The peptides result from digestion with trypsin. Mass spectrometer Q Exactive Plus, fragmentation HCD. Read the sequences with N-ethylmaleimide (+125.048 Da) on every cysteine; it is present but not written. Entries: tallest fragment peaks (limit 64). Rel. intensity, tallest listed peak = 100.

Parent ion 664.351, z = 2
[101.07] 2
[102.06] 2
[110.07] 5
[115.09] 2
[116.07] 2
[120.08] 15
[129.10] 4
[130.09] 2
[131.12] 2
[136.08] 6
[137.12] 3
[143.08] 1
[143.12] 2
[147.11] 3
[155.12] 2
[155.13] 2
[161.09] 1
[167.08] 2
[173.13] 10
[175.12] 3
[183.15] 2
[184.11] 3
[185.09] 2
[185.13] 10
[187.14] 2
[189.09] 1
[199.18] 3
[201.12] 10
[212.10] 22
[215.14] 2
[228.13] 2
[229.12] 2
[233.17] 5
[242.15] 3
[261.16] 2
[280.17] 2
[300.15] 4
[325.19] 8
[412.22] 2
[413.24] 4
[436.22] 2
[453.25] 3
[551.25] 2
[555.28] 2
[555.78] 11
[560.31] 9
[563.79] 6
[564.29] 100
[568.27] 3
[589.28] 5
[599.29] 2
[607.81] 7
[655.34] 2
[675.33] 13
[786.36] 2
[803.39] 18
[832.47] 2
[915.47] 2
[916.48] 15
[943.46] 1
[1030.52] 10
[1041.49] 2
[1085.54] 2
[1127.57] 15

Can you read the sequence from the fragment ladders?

With a charge of 2+, the precursor at m/z 664.351 amounts to 1326.687 Da as a neutral molecule.

Starting from water plus a proton (19.018), the y series reads from the C-terminus:
y1 185.13: +166.11 = R(+10.01)
y2 300.15: +115.02 = D
y3 413.24: +113.09 = L/I
y4 560.31: +147.07 = F
y5 675.33: +115.02 = D
y6 803.39: +128.06 = Q
y7 916.48: +113.09 = L/I
y8 1030.52: +114.04 = N
y9 1127.57: +97.05 = P
Subtract the last y ion from the whole peptide (MH+): 200.12 = a mass that would fit L/I + S, or T + V

The b series is read from the N-terminus and starts from a proton (1.007):
b2 201.12: +200.11 = a mass that would fit L/I + S, or T + V
b4 412.22: +211.10 = a mass that would fit N + P

Putting the steps together: [200.11]PNLQDFLDR(+10). This is not a full sequence. L stands for leucine or isoleucine, which have the same mass.

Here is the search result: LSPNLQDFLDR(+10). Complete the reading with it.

200.11 Da is LS, whose residues add up to 200.116.
Its calculated mass is 1326.681 Da, and the precursor gives 1326.687.

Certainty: 99%
Fragment annotation: 564.29 is y9++, 212.10 is int. PN, 803.39 is y6, 120.08 is Imm-F, 1127.57 is y9, 916.48 is y7, 675.33 is y5, 555.78 is y9-NH3++, 1030.52 is y8, 173.13 is a2, 201.12 is b2, 185.13 is y1, 560.31 is y4, 325.19 is int. PNL, 607.81 is y10++, 233.17 is int. FL-CO, 300.15 is y2, 413.24 is y3, 568.27 is int. PNLQD, 242.15 is int. LQ, 453.25 is int. PNLQ, 184.11 is int. PN-CO, 101.07 is Imm-Q, 555.28 is y9-H2O++, 167.08 is int. SP-H2O, 228.13 is int. NL, 185.09 is int. SP, 786.36 is y6-NH3, 599.29 is y10-NH3++, 261.16 is int. FL, 229.12 is int. LD, 412.22 is b4, 280.17 is b3-H2O, 655.34 is parent-H2O++